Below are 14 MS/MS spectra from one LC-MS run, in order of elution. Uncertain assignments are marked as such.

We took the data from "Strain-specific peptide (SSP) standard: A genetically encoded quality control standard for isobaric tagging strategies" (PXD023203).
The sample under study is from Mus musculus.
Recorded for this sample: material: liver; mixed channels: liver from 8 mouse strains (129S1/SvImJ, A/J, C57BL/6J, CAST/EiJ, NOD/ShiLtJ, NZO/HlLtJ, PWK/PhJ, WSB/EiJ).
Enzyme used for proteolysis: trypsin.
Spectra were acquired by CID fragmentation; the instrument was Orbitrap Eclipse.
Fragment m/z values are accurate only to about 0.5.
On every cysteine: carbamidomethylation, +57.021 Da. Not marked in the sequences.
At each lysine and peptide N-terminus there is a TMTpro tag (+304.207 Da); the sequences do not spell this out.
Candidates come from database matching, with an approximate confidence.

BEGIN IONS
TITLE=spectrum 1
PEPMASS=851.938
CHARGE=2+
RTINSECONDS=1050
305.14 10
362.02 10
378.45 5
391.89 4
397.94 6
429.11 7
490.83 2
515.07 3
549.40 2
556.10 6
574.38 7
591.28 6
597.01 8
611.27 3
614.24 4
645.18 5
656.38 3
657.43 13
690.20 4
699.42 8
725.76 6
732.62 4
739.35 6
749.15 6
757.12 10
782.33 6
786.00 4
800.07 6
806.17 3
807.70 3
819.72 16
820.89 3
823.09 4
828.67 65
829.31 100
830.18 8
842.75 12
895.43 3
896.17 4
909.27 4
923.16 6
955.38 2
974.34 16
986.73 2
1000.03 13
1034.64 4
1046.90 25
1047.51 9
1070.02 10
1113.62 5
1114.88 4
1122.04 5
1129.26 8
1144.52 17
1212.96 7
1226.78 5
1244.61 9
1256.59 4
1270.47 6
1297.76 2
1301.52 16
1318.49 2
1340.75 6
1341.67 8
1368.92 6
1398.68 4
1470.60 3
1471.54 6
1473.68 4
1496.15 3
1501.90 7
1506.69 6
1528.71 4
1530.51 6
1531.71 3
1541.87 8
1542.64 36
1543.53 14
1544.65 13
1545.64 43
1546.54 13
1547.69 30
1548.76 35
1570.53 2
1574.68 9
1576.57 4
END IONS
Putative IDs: {"PGPTPSGTNVGS[Formyl]SGR": "20%", "PGPTPSGTNVGSS[Formyl]GR": "20%", "anything else": "60%"}
Localization is not certain.
Peak identities, assuming the first: 574.38: y12^2+ | 657.43: b4 | 842.75: precursor-H2O^2+ | 1113.62: b9 | 1244.61: y13 | 1301.52: y14 | 1528.71: b14

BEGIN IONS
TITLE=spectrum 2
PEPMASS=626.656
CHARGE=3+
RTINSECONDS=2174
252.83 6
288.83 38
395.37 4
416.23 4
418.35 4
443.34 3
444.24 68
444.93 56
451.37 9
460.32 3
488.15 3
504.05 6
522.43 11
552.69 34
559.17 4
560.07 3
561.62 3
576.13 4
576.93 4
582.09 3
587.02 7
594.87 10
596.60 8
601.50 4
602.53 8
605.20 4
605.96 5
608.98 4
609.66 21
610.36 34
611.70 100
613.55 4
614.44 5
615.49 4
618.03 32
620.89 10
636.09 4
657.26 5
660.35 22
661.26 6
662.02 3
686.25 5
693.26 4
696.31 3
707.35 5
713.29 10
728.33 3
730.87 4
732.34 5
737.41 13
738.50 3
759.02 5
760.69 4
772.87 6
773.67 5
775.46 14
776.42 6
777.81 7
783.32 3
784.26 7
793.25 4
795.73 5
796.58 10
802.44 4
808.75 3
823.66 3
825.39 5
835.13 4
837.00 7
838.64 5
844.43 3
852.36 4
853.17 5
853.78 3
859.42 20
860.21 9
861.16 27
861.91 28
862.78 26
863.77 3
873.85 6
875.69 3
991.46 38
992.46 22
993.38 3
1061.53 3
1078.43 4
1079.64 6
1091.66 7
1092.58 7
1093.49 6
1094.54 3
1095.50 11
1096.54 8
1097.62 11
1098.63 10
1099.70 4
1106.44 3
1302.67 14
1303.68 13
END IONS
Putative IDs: {"RDPVDTDDTAT[Formyl]ALR": "45%", "RDPVDTDDT[Formyl]ATALR": "45%"}
Localization is not certain.
Protein match: Peroxisomal coenzyme A diphosphatase NUDT7 (Nudt7, Q99P30)
Position in protein: 78-91
Peak identities, assuming the first: 288.83: b2^2+ | 444.24: b5^2+ | 552.69: b7^2+ | 609.66: b8^2+ | 620.89: precursor-H2O^3+ | 660.35: y6 or b9^2+ | 775.46: y7 | 776.42: y7 iso1 | 859.42: a5 | 991.46: y9 | 992.46: y9 iso1 | 1106.44: y10 | 1302.67: y12 | 1303.68: y12 iso1

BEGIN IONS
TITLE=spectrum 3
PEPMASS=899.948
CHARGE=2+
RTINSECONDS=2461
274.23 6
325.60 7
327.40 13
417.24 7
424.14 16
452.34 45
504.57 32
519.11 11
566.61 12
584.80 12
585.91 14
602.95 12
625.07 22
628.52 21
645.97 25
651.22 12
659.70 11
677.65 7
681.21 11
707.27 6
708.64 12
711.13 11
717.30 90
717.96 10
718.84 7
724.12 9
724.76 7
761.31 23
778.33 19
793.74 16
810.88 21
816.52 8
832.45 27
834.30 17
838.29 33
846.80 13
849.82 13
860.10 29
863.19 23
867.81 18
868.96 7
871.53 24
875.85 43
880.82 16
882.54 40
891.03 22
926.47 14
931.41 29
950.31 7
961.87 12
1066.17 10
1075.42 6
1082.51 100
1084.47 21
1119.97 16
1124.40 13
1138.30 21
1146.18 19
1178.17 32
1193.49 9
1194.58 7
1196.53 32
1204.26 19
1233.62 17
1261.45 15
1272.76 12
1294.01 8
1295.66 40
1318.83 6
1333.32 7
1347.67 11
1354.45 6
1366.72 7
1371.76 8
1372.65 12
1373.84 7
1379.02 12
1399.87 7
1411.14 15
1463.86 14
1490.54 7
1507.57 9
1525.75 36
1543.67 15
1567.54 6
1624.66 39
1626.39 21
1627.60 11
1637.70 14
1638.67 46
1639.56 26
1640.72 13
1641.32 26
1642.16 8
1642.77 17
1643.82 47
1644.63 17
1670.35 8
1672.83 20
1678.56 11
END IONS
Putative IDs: {"FNSANEDNVTQ[Deamidated]VR": "98%"}
Modifications: deamidation on Q11
Calculated mass: 1797.8818 Da
Cleavages seen: 10 of 12
Protein match: Catalase (Cat, P24270)
Position in protein: 432-444
Stretches of unproven order: S3-A4, T10-Q11
Peak identities: 274.23: y2 | 452.34: b1 | 707.27: b4-NH3 | 717.30: y6 | 832.45: y7 | 838.29: b5 | 891.03: precursor-H2O^2+ | 1075.42: y9 | 1082.51: b7 | 1196.53: b8 | 1233.62: y11 | 1295.66: b9 | 1347.67: y12 | 1525.75: b11 | 1624.66: b12

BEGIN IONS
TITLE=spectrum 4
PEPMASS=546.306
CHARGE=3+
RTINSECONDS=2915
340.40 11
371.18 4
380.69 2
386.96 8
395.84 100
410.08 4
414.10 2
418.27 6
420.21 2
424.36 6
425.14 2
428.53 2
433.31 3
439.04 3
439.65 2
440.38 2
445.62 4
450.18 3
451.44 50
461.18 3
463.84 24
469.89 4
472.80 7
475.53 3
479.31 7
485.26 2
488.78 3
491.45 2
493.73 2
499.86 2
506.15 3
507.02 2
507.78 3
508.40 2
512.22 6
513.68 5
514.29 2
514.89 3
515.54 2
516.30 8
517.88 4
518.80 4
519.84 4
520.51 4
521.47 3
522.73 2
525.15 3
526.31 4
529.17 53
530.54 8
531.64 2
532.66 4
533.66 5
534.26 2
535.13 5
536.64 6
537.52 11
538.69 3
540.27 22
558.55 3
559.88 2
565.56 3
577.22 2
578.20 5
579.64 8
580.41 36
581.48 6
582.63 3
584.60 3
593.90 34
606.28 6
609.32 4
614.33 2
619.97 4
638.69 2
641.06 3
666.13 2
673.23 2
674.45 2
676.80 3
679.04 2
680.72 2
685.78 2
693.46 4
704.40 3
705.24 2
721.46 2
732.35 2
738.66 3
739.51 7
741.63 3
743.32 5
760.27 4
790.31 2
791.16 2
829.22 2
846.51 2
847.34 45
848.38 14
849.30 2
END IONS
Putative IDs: no confident match

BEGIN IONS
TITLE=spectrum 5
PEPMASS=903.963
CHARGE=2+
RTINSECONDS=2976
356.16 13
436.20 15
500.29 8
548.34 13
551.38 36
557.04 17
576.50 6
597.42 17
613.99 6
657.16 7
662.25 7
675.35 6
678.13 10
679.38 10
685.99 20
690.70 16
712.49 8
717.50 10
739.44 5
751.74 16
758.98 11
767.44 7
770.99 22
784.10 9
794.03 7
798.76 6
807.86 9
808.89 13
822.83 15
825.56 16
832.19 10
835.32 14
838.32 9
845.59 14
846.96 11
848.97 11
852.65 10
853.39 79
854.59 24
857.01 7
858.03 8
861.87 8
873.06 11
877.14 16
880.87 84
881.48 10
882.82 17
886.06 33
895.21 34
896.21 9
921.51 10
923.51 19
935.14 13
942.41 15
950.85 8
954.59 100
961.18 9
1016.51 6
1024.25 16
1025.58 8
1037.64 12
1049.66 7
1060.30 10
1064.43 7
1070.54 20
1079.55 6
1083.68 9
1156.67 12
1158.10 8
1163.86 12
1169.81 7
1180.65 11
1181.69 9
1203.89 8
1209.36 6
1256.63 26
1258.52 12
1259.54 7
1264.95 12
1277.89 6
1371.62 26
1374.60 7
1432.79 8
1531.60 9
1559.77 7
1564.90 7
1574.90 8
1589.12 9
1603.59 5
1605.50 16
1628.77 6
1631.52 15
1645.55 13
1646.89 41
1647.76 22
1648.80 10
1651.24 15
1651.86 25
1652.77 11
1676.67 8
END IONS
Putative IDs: {"MDSSQPSGS[Formyl]FK": "65%", "MDSSQPS[Formyl]GSFK": "20%", "anything else": "15%"}
Localization is not certain.
Protein match: L-serine dehydratase/L-threonine deaminase (Sds, Q8VBT2)
Position in protein: 31-41
Peak identities, assuming the first: 436.20: b1 | 551.38: b2 | 835.32: b5-H2O | 853.39: b5 | 895.21: precursor-H2O^2+ | 954.59: y6 | 1064.43: y7-H2O | 1256.63: y9 | 1371.62: y10

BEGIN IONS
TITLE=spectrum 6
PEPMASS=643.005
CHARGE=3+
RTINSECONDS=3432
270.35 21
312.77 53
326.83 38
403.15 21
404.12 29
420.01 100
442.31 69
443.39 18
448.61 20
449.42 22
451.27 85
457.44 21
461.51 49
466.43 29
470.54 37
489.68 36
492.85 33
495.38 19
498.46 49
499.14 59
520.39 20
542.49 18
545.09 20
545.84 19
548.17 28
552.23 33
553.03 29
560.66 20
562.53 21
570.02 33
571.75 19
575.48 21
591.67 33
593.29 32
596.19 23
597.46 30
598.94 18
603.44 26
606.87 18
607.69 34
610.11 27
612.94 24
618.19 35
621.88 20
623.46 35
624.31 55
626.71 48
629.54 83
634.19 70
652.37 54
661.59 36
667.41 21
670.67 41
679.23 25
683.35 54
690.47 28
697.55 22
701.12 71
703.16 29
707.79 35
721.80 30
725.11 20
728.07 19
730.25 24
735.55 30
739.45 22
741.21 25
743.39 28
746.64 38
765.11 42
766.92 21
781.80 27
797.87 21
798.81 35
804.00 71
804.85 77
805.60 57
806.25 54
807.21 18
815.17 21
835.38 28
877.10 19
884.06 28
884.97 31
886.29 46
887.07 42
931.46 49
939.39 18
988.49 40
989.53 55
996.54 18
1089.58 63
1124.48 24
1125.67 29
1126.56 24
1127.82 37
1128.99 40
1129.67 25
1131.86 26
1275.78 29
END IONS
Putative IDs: not identified

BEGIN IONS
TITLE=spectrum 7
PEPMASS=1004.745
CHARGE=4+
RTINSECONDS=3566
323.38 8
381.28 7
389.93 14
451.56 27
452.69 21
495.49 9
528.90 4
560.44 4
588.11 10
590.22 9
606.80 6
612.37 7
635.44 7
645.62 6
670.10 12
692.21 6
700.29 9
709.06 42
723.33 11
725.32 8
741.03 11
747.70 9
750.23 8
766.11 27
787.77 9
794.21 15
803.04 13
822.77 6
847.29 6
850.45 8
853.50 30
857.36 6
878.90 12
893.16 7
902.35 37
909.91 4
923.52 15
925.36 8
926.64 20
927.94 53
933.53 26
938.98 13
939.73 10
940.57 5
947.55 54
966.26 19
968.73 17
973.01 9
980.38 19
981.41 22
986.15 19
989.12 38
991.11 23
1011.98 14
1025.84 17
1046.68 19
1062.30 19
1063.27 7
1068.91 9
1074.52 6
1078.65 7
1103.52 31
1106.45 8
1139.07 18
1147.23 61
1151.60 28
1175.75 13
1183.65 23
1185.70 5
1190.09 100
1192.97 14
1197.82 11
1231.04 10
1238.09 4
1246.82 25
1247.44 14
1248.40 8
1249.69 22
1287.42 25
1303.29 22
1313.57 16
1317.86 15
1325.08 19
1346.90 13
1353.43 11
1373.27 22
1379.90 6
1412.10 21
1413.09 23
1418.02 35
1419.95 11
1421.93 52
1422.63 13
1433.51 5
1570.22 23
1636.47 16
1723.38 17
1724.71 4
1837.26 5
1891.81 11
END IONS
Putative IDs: {"EN[Deamidated]GTDAVQEEEESPAEGSKDEPAEQGELK": "80%", "anything else": "20%"}
Peak identities: 451.56: y1 | 709.06: y14^3+ | 923.52: y20^3+ | 926.64: y11^2+ | 966.26: y21^3+ | 1078.65: y7 | 1103.52: b8-NH3 | 1147.23: y16^2+ | 1175.75: y8 | 1249.69: b9 | 1419.95: y10 | 1570.22: b24^2+ | 1891.81: b15

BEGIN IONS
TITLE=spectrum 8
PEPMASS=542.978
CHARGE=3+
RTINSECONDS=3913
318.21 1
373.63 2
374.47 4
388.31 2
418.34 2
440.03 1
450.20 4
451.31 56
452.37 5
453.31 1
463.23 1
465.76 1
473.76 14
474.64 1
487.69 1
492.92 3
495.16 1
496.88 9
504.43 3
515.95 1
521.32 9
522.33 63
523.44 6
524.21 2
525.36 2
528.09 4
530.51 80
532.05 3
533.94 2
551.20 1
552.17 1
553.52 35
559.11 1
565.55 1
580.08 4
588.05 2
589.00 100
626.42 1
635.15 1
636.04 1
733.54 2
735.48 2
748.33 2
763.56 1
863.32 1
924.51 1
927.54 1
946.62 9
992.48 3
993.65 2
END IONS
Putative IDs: {"QVSEDELAK": "55%", "QSDLDT[Formyl]LAK": "30%", "QS[Formyl]DLDTLAK": "5%", "anything else": "10%"}
Peak identities, assuming the first: 451.31: y1 | 452.37: y1 iso1 | 496.88: b6^2+ | 522.33: y2 | 523.44: y2 iso1 | 553.52: b7^2+ | 589.00: b8^2+ | 992.48: b6 | 993.65: b6 iso1

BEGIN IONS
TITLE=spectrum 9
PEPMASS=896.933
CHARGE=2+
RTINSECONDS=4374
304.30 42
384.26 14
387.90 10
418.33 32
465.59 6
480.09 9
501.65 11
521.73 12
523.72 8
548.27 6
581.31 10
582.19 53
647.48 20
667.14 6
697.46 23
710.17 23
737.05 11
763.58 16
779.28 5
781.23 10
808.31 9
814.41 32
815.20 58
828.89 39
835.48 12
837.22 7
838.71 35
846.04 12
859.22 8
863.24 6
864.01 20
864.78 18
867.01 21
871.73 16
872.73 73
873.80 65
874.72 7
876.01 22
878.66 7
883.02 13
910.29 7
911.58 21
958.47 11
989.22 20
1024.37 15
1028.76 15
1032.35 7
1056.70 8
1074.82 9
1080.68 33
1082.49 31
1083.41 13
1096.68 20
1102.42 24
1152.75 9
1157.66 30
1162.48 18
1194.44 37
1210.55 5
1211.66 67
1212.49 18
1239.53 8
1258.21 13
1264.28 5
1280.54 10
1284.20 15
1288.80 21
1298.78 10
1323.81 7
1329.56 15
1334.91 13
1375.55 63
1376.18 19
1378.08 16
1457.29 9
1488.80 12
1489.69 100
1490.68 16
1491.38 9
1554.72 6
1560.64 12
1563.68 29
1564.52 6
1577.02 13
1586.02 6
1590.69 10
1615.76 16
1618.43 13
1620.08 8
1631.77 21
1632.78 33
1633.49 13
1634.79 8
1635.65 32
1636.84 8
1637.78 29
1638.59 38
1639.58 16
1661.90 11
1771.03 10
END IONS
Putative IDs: {"IYT[Formyl]SIGEDYDER": "90%"}
Modifications: formylation on T3
Calculated mass: 1791.8488 Da
Cleavages seen: 7 of 11
Protein match: Prohibitin 1 (Phb1, P67778)
Position in protein: 106-117
Stretches of unproven order: S4-I5, G6-E7, Y9-D10, E11-R12
Peak identities: 304.30: y2 | 418.33: b1 | 581.31: b2 | 582.19: y4 | 697.46: y5 | 710.17: b3 | 779.28: b4-H2O | 808.31: y6-H2O | 910.29: b5 | 1096.68: b7 | 1211.66: b8 | 1375.55: y11 | 1489.69: b10 | 1490.68: b10 iso1

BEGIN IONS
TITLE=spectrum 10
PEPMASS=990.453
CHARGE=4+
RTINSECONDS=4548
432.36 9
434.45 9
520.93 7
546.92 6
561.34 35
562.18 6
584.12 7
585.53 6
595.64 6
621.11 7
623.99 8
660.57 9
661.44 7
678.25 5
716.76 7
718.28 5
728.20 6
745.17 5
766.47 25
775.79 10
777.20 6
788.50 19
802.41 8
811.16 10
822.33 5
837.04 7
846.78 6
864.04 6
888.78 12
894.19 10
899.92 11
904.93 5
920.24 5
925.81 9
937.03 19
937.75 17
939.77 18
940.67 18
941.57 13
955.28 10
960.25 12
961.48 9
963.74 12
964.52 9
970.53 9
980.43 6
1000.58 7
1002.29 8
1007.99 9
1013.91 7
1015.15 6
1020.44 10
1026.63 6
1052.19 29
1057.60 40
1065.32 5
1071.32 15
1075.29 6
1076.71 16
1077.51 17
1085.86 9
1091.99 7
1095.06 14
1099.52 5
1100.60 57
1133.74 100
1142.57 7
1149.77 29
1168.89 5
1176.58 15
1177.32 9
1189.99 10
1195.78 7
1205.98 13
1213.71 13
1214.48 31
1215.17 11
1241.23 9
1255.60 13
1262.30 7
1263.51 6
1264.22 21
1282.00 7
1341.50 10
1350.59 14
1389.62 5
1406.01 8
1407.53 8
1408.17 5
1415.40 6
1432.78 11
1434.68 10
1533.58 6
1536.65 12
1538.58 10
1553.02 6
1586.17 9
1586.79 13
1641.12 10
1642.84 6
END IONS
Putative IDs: {"EPEDINADDEVEDTCDNKEDDLGAVEEQR isolated at M+1": "85%", "anything else": "15%"}
Modifications: only the fixed ones
Calculated mass: 3956.7839 Da
Cleavages seen: 11 of 28
Protein match: Oxysterol-binding protein (Osbpl11, G5E8A0)
Position in protein: 350-378
Stretches of unproven order: P2-E3, D4-E10, T14-D16, K18-L22, G23-V25, E27-R29
Peak identities: 432.36: y3 | 434.45: b1 | 561.34: y4 | 562.18: y4 iso1 | 660.57: y5 or b3 | 788.50: y7 | 1076.71: b16^2+ | 1091.99: y16^2+ | 1100.60: y26^3+ | 1133.74: b17^2+ | 1149.77: y17^2+ | 1214.48: y18^2+ | 1432.78: b10 | 1586.17: b22^2+ | 1642.84: b12-H2O

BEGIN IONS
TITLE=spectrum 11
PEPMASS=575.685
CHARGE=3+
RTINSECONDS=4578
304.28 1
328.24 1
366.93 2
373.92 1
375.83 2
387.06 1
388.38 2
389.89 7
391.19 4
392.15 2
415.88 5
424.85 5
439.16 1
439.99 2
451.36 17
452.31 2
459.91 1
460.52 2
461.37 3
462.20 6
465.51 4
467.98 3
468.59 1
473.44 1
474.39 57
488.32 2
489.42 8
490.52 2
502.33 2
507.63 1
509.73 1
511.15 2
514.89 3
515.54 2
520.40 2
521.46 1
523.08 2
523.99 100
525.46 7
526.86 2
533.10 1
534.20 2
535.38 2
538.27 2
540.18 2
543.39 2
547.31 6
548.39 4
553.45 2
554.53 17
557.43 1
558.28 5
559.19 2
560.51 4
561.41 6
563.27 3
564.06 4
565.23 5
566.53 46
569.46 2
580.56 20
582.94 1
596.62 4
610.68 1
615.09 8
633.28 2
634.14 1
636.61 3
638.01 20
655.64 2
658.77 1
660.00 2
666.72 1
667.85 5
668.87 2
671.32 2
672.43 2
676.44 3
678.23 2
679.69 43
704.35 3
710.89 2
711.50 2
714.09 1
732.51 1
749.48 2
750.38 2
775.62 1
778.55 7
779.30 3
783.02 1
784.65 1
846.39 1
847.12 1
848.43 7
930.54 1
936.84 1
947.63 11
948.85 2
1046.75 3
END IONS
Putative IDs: {"AISQSGVVIS[Formyl]K": "90%"}
Modifications: formylation on S10
Calculated mass: 1724.0329 Da
Cleavages seen: 7 of 10
Protein match: Carboxylesterase 3A (Ces3a, Q63880)
Position in protein: 254-264
Stretches of unproven order: A1-I2, S3-S5
Peak identities: 424.85: b6^2+ | 451.36: y1 | 452.31: y1 iso1 | 461.37: a2 | 467.98: y6^2+ | 474.39: b7^2+ | 489.42: b2 | 490.52: b2 iso1 | 514.89: b8-H2O^2+ | 523.99: b8^2+ | 566.53: y2 | 580.56: b9^2+ | 638.01: b10^2+ | 679.69: y3 | 778.55: y4 | 947.63: b7 | 1046.75: b8

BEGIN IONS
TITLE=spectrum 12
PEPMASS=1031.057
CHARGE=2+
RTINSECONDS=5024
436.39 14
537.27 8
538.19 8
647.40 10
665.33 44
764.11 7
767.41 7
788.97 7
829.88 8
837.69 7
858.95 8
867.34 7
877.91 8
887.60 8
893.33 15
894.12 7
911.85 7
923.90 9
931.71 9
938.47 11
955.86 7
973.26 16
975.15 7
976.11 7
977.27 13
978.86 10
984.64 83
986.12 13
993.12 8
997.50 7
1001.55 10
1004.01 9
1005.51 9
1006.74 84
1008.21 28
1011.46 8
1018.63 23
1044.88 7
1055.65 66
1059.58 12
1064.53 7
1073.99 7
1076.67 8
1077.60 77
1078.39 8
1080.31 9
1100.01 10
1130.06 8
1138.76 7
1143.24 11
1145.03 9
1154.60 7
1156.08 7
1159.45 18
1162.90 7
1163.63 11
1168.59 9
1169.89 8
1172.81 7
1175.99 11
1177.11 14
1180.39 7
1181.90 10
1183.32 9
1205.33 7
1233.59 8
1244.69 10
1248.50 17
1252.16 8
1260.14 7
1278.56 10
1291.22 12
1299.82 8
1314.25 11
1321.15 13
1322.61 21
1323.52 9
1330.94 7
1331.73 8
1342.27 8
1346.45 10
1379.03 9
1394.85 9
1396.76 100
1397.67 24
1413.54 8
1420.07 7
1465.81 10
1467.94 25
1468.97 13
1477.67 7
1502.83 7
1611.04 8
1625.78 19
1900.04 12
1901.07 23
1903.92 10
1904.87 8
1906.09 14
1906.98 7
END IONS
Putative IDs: {"MTQPMIAPYS[Formyl]ASK": "65%", "MTQPMIAPYSAS[Formyl]K": "25%", "anything else": "10%"}
Localization is not certain.
Protein match: 11-beta-hydroxysteroid dehydrogenase 1 (Hsd11b1, P50172)
Position in protein: 175-187
Peak identities, assuming the first: 436.39: b1 | 537.27: b2 | 647.40: b3-H2O | 665.33: b3 | 887.60: y5 | 893.33: b5 | 984.64: y6 | 1006.74: b6 | 1055.65: y7 | 1059.58: b7-H2O | 1077.60: b7 | 1168.59: y8 | 1299.82: y9 | 1396.76: y10 | 1397.67: y10 iso1 | 1611.04: b12 | 1625.78: y12

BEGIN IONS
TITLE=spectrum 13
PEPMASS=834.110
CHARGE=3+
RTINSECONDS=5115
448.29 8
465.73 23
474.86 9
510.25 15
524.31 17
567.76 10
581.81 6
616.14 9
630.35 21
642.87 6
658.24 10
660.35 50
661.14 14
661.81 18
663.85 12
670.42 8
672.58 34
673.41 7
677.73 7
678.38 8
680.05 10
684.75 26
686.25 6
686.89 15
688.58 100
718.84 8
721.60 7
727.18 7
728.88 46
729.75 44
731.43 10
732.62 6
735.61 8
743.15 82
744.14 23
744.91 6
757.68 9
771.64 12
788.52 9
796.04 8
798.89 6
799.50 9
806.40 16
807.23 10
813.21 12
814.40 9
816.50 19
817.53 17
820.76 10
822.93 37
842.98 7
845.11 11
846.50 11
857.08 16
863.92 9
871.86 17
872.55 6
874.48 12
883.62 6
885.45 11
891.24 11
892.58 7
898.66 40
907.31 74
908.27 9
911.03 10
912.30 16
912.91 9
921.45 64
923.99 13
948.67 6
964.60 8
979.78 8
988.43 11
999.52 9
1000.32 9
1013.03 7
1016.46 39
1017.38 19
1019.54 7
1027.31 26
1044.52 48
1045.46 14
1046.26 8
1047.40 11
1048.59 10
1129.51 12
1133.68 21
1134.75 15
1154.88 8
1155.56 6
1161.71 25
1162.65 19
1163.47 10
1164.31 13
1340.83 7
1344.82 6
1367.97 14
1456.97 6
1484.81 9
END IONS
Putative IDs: none found

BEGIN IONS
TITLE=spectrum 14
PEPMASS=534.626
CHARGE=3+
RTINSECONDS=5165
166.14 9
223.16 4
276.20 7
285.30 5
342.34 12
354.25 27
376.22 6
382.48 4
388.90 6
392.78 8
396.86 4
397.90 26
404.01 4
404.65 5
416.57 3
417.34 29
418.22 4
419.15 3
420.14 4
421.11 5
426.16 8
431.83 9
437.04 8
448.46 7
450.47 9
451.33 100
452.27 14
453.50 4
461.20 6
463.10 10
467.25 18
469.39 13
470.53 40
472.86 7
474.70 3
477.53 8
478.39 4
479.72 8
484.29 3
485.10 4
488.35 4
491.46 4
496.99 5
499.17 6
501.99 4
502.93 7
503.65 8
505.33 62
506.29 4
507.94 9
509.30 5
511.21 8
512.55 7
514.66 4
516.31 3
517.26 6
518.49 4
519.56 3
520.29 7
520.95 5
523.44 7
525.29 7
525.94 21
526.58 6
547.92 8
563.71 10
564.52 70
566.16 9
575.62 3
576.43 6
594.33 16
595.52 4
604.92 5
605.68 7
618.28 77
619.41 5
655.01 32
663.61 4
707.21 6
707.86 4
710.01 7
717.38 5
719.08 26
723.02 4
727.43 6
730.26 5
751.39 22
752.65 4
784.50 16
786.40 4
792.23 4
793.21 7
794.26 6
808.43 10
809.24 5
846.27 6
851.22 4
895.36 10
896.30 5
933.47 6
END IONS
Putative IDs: {"AFAISGPFNVQF": "90%"}
Modifications: only the fixed ones
Calculated mass: 1600.8574 Da
Cleavages seen: 6 of 11
Protein match: Carbamoyl-phosphate synthase [ammonia], mitochondrial (Cps1, Q8C196)
Position in protein: 1233-1244
Stretches of unproven order: A1-A3, P7-V10
Peak identities: 166.14: y1 | 354.25: b4^2+ | 397.90: b5^2+ | 417.34: b6-H2O^2+ | 426.16: b6^2+ | 505.33: b2-H2O | 506.29: b2-H2O iso1 | 594.33: b3 | 595.52: b3 iso1 | 655.01: b10^2+ | 719.08: b11^2+ | 751.39: y6 | 808.43: y7 | 809.24: y7 iso1 | 895.36: y8 | 896.30: y8 iso1